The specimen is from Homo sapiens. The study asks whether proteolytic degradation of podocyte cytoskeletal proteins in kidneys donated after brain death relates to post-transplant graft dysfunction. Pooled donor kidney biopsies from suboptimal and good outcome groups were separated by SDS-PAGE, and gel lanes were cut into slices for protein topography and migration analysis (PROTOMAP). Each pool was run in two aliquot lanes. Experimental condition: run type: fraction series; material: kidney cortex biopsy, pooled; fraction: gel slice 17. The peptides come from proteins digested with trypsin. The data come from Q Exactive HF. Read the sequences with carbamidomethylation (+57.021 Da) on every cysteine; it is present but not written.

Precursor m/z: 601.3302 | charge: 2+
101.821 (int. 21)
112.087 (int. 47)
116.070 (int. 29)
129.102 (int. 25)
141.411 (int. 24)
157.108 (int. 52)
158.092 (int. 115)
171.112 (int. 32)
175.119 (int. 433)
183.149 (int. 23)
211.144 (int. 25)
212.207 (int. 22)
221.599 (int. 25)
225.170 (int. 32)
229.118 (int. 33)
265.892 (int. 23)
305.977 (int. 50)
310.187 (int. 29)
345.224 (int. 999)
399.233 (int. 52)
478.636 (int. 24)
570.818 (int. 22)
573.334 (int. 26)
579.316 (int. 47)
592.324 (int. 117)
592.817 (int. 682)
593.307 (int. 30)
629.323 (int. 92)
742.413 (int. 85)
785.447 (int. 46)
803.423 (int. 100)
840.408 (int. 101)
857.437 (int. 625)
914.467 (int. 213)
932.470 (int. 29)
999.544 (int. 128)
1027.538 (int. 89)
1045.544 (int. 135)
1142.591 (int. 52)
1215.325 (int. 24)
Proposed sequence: RLETELDGLR [0.99]
PTMs: none | Elemental formula: C50H88N16O18 | Monoisotopic mass: 1200.6463 Da | Precursor error: -0.3 ppm | Intensity explained: 88% | Bond coverage: 8 of 9 | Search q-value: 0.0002 | Protein match: 3-hydroxyanthranilate 3,4-dioxygenase (HAAO, P46952) | Position in protein: 108-117 | Protein's organism: Homo sapiens | Precursor neutral mass: 1200.646 Da
Peak assignments: 345.224 = y3; 592.817 = parent-NH3++; 857.437 = b7; 175.119 = y1; 914.467 = b8; 1045.544 = y9; 999.544 = a9; 592.324 = parent-H2O++; 158.092 = y1-NH3; 840.408 = b7-NH3; 803.423 = y7; 629.323 = b5; 1027.538 = b9; 742.413 = b6; 399.233 = b3; 157.108 = y1-H2O; 112.087 = Imm-R-NH3; 229.118 = int. LD; 171.112 = int. GL; 932.470 = y8; 573.334 = y5